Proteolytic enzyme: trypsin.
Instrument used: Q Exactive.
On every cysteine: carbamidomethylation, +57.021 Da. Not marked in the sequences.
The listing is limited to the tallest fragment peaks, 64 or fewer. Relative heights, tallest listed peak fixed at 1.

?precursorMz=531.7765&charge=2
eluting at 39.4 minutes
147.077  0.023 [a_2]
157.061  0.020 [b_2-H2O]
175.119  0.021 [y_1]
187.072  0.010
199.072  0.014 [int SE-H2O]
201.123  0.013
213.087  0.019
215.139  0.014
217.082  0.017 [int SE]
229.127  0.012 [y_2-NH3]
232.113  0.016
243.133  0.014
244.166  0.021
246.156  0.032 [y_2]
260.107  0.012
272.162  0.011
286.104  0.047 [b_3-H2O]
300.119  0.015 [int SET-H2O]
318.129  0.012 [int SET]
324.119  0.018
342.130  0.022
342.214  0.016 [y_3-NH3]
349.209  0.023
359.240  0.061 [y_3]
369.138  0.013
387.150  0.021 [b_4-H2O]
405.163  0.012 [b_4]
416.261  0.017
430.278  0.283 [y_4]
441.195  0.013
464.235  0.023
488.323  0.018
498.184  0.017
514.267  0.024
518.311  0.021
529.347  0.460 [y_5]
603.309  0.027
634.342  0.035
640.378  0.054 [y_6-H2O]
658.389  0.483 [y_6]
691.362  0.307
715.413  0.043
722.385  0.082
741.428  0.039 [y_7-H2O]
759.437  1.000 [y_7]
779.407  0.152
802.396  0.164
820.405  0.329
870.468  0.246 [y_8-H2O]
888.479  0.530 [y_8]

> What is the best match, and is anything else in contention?
SSETEVALAR [0.99]